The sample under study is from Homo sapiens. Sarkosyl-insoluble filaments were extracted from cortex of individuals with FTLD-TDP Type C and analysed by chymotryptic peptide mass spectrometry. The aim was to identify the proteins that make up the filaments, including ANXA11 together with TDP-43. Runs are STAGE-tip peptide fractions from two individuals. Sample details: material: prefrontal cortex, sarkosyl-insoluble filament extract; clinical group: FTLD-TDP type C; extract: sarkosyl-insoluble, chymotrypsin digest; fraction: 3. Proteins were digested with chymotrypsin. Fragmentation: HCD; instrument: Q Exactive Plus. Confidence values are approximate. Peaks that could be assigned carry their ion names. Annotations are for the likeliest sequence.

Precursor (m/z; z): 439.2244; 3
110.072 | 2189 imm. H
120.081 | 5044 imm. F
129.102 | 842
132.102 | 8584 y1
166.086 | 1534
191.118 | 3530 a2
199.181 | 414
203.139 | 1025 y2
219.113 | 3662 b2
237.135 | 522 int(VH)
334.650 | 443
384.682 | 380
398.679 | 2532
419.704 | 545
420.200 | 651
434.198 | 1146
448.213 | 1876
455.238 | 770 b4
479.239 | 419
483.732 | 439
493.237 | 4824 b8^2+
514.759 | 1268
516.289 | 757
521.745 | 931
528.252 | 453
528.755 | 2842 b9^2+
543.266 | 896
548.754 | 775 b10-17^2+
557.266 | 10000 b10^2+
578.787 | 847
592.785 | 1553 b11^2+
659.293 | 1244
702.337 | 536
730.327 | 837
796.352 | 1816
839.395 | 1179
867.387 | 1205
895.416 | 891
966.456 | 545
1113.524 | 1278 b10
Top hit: AFVHMRENAGAL [0.99]
PTMs: none
Mass error: +0.8 ppm
Intensity explained: 65%
Backbone bonds with an ion: 6 of 11
Measured neutral mass: 1314.651 Da
Order taken from the database: A1-F2, V3-H4, M5-N8